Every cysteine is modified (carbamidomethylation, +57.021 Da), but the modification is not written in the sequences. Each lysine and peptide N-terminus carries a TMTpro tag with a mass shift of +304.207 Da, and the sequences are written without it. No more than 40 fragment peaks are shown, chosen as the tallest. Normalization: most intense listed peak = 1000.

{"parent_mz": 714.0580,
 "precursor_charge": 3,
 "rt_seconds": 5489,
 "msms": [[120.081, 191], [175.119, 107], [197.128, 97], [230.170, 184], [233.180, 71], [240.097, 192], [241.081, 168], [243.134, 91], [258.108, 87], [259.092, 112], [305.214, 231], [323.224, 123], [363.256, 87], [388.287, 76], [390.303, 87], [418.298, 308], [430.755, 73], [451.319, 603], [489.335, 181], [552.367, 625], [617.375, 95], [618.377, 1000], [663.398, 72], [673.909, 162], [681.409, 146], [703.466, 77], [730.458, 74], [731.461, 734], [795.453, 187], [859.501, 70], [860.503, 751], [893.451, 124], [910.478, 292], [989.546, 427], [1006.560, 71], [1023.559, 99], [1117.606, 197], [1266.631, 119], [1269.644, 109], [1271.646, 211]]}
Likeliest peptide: IAQ[+0.9840]LEEQLDNETK - 99%
Mods: deamidation on Q3
Molecular formula: C80[13C]14H156N18[15N]4O33
Monoisotopic mass: 2139.1556 Da
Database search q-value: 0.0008
Protein: Myosin-9 (MYH9, P35579)
Position in protein: 1816-1828
Organism: Homo sapiens
Measured neutral mass: 2139.152 Da
Residues whose order the peaks leave open: none
Fragment matches: 240.097 int. EQ-H2O | 241.081 int. EE-H2O | 243.134 int. Q[+0.9840]L | 258.108 int. EQ | 259.092 int. EE | 305.214 tag ion | 390.303 a1 | 418.298 b1 | 451.319 y1 | 489.335 b2 | 552.367 y2 | 618.377 b3 | 663.398 y3-H2O | 681.409 y3 | 703.466 a4 | 731.461 b4 | 795.453 y4 | 860.503 b5 | 893.451 y5-NH3 | 910.478 y5 | 989.546 b6 | 1023.559 y6 | 1117.606 b7

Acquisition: Organism(s): Homo sapiens. Digestion of the proteins employed trypsin. The spectra come from Orbitrap Exploris 480, and fragmentation was by HCD.